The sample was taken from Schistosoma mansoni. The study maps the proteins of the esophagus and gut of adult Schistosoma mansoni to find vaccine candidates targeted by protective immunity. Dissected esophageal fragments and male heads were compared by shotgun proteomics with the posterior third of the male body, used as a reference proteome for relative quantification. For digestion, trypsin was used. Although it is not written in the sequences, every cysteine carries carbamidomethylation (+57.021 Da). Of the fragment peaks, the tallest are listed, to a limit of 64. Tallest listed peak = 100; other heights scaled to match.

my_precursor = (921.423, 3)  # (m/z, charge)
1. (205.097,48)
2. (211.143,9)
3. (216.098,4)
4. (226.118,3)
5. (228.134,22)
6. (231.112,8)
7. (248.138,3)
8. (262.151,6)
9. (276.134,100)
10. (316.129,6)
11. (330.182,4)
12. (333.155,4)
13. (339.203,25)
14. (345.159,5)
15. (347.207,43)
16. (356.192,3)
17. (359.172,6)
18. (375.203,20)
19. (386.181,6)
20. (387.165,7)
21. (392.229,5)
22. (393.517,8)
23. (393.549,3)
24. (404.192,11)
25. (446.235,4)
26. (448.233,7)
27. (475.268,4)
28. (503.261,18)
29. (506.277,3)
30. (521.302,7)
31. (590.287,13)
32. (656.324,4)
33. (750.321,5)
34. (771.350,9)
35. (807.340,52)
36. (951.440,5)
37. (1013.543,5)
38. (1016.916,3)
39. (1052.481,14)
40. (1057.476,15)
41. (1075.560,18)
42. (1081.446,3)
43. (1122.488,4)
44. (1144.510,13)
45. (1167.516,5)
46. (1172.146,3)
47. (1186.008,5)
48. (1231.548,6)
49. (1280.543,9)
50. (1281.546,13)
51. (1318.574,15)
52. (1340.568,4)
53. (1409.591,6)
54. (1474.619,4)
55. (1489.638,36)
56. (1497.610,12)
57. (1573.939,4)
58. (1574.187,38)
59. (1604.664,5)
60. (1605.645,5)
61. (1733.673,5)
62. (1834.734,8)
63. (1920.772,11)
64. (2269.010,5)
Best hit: FGAVQPIQSTEDGNSSSHLGCSGGQNK
Estimated confidence: 99%
Also possible: n/a
Chemical formula: C112H176N36O44S | Calculated mass: 2761.2362 Da | Intensity explained: 64% | Cleavages seen: 15 of 26 | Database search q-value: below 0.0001 | Observed mass: 2761.247 Da | Residues the ladder does not order: F1-G2, P6-S9, T10-E11, G13-N14, H18-L19, S22-G23, G24-K27
Peaks accounted for: 205.097 = b2, 211.143 = int. PI, 216.098 = int. QS, 226.118 = int. QP, 228.134 = int. VQ, 248.138 = a3, 276.134 = b3, 339.203 = int. QPI, 347.207 = a4, 356.192 = int. GAVQ, 375.203 = b4, 446.235 = y4, 475.268 = a5, 503.261 = b5, 590.287 = y6, 656.324 = int. PIQSTE, 750.321 = y7, 807.340 = y8, 1016.916 = y20-17^2+, 1057.476 = y10, 1144.510 = y11, 1186.008 = y23-17^2+, 1231.548 = y12, 1318.574 = y13, 1489.638 = y15, 1604.664 = y16, 1834.734 = y18